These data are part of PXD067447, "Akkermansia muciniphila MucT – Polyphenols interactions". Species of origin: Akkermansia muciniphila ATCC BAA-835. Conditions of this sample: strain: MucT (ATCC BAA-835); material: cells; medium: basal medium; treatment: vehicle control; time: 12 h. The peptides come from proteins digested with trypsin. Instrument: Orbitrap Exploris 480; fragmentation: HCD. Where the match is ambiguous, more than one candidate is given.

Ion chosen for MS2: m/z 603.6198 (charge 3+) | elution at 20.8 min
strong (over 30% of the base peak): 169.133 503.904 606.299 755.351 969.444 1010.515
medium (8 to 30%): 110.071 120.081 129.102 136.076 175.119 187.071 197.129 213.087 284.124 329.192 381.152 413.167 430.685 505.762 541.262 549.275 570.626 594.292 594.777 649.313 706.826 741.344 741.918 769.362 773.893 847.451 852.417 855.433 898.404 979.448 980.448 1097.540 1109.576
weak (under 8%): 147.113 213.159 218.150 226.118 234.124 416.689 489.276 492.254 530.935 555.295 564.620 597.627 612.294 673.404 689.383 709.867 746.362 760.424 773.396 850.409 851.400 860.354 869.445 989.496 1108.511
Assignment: ADIPDAEKAEYGGYPGR, probability 0.99
Elemental formula: C79H117N21O28
Monoisotopic mass: 1807.8377 Da
Precursor mass error: -0.1 ppm
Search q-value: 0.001
Taxon: Akkermansia muciniphila
Stretches of unproven order: A1-D2, A6-E7, P15-G16
Peaks accounted for: imm Y (136.076), y1 (175.119), b2 (187.071), internal-PDA (284.124), y3 (329.192), internal-PDAE (413.167), y4 (492.254), y14+++ (503.904), internal-PDAEK (541.262), y5 (549.275), y6 (606.299), y12++ (649.313), y13++ (706.826), y14++ (755.351), y7 (769.362), y8 (898.404), y9 (969.444), y10 (1097.540)